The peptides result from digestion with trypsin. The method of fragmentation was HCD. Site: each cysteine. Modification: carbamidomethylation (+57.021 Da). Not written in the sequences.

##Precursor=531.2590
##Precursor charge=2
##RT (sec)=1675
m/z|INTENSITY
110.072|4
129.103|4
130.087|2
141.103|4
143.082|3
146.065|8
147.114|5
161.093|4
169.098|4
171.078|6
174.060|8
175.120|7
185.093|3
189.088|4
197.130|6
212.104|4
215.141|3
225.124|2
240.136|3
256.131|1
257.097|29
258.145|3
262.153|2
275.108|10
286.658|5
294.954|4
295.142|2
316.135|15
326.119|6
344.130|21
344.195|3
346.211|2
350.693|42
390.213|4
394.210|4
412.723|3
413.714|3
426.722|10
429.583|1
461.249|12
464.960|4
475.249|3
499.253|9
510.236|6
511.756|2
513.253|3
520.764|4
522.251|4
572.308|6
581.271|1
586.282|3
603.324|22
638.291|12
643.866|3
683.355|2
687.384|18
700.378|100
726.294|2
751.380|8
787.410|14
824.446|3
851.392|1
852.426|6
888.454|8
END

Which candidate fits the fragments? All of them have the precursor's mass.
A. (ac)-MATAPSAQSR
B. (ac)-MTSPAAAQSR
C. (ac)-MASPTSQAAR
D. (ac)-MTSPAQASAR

The answer is B. Ion types: b and y; matched: 6 for A, 12 for B, 3 for C and 9 for D.

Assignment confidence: almost certain, 99%
Fragment assignments:
- 175.120: y1+
- 262.153: y2+
- 390.213: y3+
- 461.249: y4+
- 603.324: y6+
- 700.378: y7+
- 350.693: y7++
- 787.410: y8+
- 394.210: y8++
- 888.454: y9+
- 174.060: b1+
- 275.108: b2+
- 683.355: y7-NH3+
- 257.097: b2-H2O+
- 344.130: b3-H2O+
- 146.065: a1+
- 522.251: parent-H2O++
- 141.103: internal PA-CO
- 143.082: internal AA
- 161.093: internal TS-CO
- 169.098: internal PA
- 171.078: internal TS-H2O
- 185.093: internal SP
- 189.088: internal TS
- 240.136: internal PAA
- 256.131: internal SPA